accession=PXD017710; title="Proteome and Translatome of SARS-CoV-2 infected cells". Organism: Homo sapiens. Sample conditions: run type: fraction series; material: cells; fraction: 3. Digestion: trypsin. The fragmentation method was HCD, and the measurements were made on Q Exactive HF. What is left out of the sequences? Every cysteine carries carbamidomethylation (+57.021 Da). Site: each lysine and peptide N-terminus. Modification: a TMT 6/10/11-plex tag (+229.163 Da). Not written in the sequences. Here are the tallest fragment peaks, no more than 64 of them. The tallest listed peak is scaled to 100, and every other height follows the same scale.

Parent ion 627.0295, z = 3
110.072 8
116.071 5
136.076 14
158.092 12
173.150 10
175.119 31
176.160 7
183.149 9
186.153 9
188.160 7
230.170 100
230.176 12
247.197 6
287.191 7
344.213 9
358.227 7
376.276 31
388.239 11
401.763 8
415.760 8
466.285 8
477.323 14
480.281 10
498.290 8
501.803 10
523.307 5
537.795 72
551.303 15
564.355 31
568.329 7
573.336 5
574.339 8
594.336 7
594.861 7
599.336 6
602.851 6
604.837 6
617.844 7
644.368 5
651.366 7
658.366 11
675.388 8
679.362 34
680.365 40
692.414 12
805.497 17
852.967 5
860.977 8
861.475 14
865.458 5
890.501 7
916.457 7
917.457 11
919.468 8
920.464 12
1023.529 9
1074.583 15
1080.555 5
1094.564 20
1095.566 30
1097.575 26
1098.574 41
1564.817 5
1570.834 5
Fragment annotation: tag ion at 230.170, b5++ at 537.795, y1 at 376.276, y3 at 564.355, y5 at 805.497, b5 at 1074.583, y2 at 477.323, y4 at 692.414, b7++ at 658.366, b4++ at 480.281, b1 at 344.213, b3++ at 415.760, y4-NH3 at 675.388, b6++ at 594.336
Proposed peptide: NKEEDLQSTK (almost certain, 99%)
Chemical formula: C72[13C]12H142N17[15N]3O27; Mass error: -0.0 ppm; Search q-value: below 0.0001; From protein: Endoplasmic reticulum lectin 1 (ERLEC1, Q96DZ1); Position in protein: 291-300; Measured neutral mass: 1878.067 Da